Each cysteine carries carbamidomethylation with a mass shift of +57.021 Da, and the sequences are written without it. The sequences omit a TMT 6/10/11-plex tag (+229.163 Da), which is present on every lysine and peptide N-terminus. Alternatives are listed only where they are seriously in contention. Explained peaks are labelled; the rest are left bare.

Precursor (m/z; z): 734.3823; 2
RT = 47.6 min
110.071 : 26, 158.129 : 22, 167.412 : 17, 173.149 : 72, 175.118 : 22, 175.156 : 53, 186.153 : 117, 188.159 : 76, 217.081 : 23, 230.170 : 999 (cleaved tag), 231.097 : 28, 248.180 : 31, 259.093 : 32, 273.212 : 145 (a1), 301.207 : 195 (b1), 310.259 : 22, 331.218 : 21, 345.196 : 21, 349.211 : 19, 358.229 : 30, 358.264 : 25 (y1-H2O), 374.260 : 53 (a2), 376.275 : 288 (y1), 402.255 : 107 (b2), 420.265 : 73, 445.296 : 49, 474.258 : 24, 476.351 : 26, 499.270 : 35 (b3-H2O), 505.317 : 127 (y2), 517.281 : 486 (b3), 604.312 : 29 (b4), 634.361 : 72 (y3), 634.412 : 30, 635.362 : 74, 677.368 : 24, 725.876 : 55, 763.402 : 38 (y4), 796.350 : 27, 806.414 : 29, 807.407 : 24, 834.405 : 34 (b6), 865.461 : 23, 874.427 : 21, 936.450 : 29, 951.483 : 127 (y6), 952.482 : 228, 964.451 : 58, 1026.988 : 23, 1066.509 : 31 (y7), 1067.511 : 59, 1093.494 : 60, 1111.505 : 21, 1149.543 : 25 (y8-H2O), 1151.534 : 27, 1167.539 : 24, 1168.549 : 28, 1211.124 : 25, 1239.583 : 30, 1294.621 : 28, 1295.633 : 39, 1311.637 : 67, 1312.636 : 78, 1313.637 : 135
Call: ATN[Deamidated]STEEEK (confident)
Modified residues: deamidation on N3 | Elemental formula: C55[13C]8H104N12[15N]2O25 | Error: -0.4 ppm | Bonds covered: 8 of 8 | Protein: Rho GTPase-activating protein 29 (ARHGAP29, Q52LW3) | Organism: Homo sapiens | Measured neutral mass: 1466.750 Da | Stretches of unproven order: none

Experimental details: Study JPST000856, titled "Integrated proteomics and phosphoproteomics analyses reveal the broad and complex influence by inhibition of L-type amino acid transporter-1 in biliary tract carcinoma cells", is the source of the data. Source species: Homo sapiens. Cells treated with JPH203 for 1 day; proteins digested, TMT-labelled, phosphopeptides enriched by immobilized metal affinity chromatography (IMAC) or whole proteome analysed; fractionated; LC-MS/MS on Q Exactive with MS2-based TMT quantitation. Conditions of this sample: strain: HuCCT1; material: biliary tract cancer cells; extract: whole proteome. The peptides come from proteins digested with trypsin. Instrument of acquisition: Q Exactive.